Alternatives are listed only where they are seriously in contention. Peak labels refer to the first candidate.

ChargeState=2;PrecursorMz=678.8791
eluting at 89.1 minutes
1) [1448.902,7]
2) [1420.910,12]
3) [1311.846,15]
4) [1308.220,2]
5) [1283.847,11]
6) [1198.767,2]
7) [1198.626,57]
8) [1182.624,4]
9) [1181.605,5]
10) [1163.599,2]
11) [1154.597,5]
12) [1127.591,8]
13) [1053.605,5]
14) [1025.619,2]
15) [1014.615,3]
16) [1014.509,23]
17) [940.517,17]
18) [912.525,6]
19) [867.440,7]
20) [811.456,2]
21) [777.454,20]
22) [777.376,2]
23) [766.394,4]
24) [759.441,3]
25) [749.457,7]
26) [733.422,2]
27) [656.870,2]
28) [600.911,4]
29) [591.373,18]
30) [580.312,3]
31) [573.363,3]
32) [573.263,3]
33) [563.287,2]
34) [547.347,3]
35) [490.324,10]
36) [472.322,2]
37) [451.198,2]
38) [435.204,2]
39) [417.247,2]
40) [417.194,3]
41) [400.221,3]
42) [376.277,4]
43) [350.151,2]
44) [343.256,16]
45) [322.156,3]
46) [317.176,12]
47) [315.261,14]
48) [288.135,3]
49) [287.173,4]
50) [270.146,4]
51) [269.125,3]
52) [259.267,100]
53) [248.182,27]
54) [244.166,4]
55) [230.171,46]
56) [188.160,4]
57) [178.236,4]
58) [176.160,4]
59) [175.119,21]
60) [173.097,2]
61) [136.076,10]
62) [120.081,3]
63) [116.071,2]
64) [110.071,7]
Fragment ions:
| m/z | ion |
|---|---|
| 120.081 | Imm-F |
| 136.076 | Imm-Y |
| 175.119 | y1 |
| 230.171 | tag ion |
| 315.261 | a1 |
| 343.256 | b1 |
| 400.221 | y3-NH3 |
| 417.194 | int. FTW-H2O |
| 417.247 | y3 |
| 435.204 | int. FTW |
| 451.198 | int. TWY |
| 490.324 | b2 |
| 563.287 | y4-NH3 |
| 573.363 | b3-H2O |
| 580.312 | y4 |
| 591.373 | b3 |
| 749.457 | a4 |
| 759.441 | b4-H2O |
| 766.394 | y5 |
| 777.454 | b4 |
| 867.440 | y6 |
| 912.525 | a5 |
| 940.517 | b5 |
| 1014.509 | y7 |
| 1053.605 | b6 |
Assignment: [TMT6plex]-IFTWYLER, probability 0.99
Mods: a TMT 6/10/11-plex tag on the N-terminus
Molecular formula: C64[13C]4H98N13[15N]O15
Monoisotopic mass: 1355.7441 Da
Bond coverage: 7 of 7
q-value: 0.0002
Protein match: Pantothenate kinase (coaA, P54556)
Precursor neutral mass: 1355.744 Da
Residues the ladder does not order: none

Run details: Derived from Bacillus subtilis PY79. The sample: strain: PY79; material: mature spores; extract: high pH reversed-phase peptide fraction; fraction: 8. The proteins had been digested by trypsin. Instrument of acquisition: Orbitrap Fusion.